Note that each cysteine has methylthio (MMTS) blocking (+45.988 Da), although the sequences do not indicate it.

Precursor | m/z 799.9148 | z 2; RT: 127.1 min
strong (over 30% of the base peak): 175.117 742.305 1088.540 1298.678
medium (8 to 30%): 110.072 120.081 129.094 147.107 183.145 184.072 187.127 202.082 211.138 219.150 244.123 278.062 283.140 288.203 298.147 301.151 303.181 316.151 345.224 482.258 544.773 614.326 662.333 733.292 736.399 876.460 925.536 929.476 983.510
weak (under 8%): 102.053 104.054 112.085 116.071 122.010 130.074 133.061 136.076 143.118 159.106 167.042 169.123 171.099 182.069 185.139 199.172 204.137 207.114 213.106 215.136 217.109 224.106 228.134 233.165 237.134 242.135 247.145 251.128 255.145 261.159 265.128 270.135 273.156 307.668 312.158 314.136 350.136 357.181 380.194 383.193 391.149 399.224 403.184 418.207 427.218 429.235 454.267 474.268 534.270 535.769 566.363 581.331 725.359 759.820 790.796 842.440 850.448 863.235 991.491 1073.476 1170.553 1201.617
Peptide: NSVPLPDTIGAIMDR
Est. probability: 99%
Other contenders: none in contention
Modified residues: none; Theoretical neutral mass: 1597.8134 Da; Precursor mass error: +1.0 ppm; Intensity explained: 38%; Neutral mass: 1597.815 Da
Assigned peaks: 104.054 is immonium M, 175.117 is y1, 184.072 is b2-H2O, 202.082 is b2, 273.156 is a3, 283.140 is b3-H2O, 301.151 is b3, 314.136 is int. PDT, 380.194 is b4-H2O, 427.218 is int. LPDT, 534.270 is y4, 535.769 is y10-H2O²⁺, 544.773 is y10²⁺, 662.333 is y6, 876.460 is y8, 991.491 is y9, 1088.540 is y10, 1201.617 is y11, 1298.678 is y12

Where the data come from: Sample organism: Gallus gallus. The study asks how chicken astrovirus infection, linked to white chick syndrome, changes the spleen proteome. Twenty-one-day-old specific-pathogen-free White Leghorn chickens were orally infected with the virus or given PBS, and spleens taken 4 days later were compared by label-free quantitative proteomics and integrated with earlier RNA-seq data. Recorded for this sample: strain: specific-pathogen-free White Leghorn; material: spleen; time: 4 days post-infection. The protein sample was treated with trypsin for digestion. Instrument = Q Exactive.